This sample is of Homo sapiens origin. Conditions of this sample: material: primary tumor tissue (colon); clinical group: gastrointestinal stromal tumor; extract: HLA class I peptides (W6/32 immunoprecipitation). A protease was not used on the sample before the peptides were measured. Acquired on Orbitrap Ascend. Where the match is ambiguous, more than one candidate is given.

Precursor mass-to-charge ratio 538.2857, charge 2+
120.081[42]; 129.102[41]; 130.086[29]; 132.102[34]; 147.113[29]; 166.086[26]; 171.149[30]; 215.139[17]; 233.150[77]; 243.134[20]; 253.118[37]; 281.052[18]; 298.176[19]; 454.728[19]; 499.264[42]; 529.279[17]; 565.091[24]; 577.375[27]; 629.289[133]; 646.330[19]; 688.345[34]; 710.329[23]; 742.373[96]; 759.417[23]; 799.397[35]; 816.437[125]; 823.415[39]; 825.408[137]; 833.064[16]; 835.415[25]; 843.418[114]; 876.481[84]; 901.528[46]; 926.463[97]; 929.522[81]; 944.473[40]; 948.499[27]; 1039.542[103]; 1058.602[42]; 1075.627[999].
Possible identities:
  RLDEDLTTL (0.99)
PTMs: none | Molecular formula: C45H78N12O18 | Precursor mass error: +1.1 ppm | Matched intensity: 26% | Cleavages seen: 4 of 8 | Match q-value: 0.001 | Species: Homo sapiens | Measured neutral mass: 1074.557 Da | Residues whose order the peaks leave open: R1-D5
Assigned peaks:
y1 132.102
y2-H2O 215.139
y2 233.150
precursor-H2O 2+ 529.279
b5 629.289
b6 742.373
b7-H2O 825.408
b7 843.418
b8-H2O 926.463
b8 944.473
Probably co-isolated: RVQDFLGLK (2+), giving y1 147.113, b4 499.264, b5 646.330, b6 759.417, b7 816.437, b8 929.522